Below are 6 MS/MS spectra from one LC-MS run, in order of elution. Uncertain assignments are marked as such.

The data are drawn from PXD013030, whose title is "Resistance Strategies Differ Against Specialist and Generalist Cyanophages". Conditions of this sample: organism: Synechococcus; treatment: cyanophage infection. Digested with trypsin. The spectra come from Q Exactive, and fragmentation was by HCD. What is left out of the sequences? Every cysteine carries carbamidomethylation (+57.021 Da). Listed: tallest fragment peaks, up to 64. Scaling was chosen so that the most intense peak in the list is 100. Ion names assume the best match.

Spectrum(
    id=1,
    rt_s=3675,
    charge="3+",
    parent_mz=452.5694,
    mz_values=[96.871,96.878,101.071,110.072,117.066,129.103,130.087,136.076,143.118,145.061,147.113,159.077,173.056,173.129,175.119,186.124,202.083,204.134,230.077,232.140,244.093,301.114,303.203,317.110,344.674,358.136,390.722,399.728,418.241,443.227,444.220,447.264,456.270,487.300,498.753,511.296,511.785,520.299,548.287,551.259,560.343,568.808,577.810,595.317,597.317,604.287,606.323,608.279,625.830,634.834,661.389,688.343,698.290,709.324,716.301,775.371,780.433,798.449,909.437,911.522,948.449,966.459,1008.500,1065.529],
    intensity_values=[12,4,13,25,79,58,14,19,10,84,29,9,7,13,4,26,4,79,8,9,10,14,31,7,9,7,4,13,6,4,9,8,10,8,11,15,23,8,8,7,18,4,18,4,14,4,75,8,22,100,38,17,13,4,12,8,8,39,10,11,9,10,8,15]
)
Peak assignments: nothing assigned
Suggested sequence: no reliable match

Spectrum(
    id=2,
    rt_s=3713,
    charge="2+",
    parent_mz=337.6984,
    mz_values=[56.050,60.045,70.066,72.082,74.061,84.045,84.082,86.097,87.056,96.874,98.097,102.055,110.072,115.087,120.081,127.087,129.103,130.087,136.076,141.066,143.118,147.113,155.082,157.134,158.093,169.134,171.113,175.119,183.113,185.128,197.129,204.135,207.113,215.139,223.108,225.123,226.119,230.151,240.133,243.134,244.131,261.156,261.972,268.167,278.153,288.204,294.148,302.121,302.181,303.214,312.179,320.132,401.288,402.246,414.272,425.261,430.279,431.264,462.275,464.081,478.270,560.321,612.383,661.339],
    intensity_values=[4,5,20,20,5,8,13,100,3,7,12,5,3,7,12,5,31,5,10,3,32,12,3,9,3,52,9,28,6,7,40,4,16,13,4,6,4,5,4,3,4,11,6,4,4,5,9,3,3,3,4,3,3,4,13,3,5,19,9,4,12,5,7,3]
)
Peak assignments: nothing assigned
Suggested sequence: unknown

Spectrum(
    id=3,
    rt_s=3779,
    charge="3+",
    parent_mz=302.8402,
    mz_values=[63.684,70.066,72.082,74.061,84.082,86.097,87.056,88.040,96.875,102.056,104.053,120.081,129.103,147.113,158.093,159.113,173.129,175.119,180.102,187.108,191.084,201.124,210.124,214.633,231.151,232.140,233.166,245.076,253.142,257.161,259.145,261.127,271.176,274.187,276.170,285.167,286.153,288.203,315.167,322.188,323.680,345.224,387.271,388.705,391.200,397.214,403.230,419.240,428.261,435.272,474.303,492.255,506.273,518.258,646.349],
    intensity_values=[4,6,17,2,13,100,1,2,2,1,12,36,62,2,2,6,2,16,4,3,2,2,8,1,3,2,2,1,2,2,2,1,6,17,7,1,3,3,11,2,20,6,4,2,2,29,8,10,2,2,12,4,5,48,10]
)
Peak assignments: 175.119 [y1], 274.187 [y2], 403.230 [y3], 518.258 [y4], 646.349 [y5], 323.680 [y5++], 397.214 [y6++], 158.093 [y1-NH3], 257.161 [y2-NH3], 315.167 [y5-NH3++], 388.705 [y6-NH3++], 233.166 [a2], 245.076 [DE internal], 276.170 [FK internal], 391.200 [FKD internal], 72.082 [imm. V], 84.082 [imm. K-NH3], 86.097 [imm. L/I], 88.040 [imm. D], 102.056 [imm. E], 120.081 [imm. F]
Suggested sequence: LFKDEVR, 0.98
Modified residues: none

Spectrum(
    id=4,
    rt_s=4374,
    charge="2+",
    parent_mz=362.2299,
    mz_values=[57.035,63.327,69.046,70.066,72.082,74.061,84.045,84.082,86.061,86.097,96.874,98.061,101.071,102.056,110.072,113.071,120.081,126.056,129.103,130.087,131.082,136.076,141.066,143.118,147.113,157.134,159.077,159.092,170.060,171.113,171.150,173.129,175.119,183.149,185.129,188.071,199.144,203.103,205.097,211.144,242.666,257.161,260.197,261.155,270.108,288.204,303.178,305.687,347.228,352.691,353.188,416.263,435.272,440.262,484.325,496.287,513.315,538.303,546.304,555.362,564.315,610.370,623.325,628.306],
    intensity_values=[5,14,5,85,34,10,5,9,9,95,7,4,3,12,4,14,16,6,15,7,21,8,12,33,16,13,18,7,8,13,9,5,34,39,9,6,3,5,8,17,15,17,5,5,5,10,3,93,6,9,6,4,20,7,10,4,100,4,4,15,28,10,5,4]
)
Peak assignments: nothing assigned
Suggested sequence: none found

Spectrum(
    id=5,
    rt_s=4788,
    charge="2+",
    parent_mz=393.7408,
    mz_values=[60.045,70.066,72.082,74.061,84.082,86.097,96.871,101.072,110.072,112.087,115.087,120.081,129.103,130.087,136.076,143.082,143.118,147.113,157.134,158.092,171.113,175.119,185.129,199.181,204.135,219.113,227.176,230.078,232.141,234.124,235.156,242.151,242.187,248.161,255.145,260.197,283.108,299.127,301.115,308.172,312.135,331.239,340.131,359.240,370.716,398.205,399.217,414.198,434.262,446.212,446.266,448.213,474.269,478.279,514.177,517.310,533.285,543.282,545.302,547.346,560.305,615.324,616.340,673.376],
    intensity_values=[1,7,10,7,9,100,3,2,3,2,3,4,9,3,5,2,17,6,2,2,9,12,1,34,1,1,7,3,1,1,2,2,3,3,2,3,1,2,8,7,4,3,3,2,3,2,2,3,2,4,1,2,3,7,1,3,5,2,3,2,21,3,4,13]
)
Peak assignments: 147.113 [y1], 260.197 [y2], 560.305 [y5], 227.176 [b2], 129.103 [y1-H2O], 130.087 [y1-NH3], 242.187 [y2-H2O], 543.282 [y5-NH3], 199.181 [a2], 157.134 [AI-CO internal], 185.129 [AI internal], 230.078 [DN internal], 301.115 [DNA internal], 414.198 [LDNA internal], 84.082 [imm. K-NH3], 86.097 [imm. L/I]
Suggested sequence: LLDNAIK, 0.80; or other, 0.20

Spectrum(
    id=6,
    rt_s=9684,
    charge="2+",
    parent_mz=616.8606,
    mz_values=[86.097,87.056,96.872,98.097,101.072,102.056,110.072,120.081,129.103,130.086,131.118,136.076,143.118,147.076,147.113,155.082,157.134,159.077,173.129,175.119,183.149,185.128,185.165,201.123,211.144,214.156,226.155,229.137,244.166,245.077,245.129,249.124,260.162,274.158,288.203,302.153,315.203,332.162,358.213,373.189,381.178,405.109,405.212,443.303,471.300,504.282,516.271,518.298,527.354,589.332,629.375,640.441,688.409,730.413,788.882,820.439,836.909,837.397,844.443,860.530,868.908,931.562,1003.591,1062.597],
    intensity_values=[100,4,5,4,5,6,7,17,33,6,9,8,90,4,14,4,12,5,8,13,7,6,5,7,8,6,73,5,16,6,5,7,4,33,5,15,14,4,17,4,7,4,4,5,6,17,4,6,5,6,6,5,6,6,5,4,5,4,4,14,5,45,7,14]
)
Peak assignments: 175.119 [y1], 288.203 [y2], 504.282 [y4], 931.562 [y8], 1062.597 [y9], 302.153 [b3], 143.118 [a2], 274.158 [a3], 315.203 [KSV internal], 86.097 [imm. L/I]
Suggested sequence: AVMLKSVDTLR, 0.35; or other, 0.65